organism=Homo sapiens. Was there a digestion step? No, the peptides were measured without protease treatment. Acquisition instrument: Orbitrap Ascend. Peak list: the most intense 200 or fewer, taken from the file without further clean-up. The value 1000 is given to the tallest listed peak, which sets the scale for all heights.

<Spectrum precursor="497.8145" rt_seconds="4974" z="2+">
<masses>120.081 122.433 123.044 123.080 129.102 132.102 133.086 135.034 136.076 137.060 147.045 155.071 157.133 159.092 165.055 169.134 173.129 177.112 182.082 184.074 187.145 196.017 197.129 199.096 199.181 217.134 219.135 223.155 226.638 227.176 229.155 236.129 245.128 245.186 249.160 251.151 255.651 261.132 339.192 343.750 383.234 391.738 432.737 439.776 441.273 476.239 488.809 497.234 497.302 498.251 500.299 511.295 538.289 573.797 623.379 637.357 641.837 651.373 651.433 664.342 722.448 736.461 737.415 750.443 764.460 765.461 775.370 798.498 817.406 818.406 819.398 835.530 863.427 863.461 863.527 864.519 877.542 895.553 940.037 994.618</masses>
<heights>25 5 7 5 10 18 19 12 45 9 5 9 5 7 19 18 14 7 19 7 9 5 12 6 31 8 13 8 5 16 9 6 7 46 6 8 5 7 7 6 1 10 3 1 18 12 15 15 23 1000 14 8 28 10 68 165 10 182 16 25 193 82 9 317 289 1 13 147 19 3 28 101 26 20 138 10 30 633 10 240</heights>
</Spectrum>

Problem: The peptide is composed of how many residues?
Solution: Peptide length = 8 residues.

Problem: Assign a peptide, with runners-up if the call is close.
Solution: VPFRHLLL, probability 0.99

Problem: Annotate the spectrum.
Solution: y1 = 132.102; y2 = 245.186; y5 = 651.433; y6 = 798.498; y7 = 895.553; b2 = 197.129; b4 = 500.299; b5 = 637.357; b6 = 750.443; b7 = 863.527; y2-H2O = 227.176; a2 = 169.134; a6 = 722.448; a7 = 835.530; precursor-H2O++ = 488.809; precursor = 994.618; internal PF-CO = 217.134; internal HL-CO = 223.155; internal PF = 245.128; internal HL = 251.151; internal PFRH = 538.289; internal PFRHL = 651.373; internal PFRHLL = 764.460; imm. F = 120.081; internal PFRHLL M+1 = 765.461

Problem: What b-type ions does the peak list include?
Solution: b2, b4, b5, b6 and b7.

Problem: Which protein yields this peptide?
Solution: T-cell surface glycoprotein CD4 (CD4, P01730), residues 5 to 12.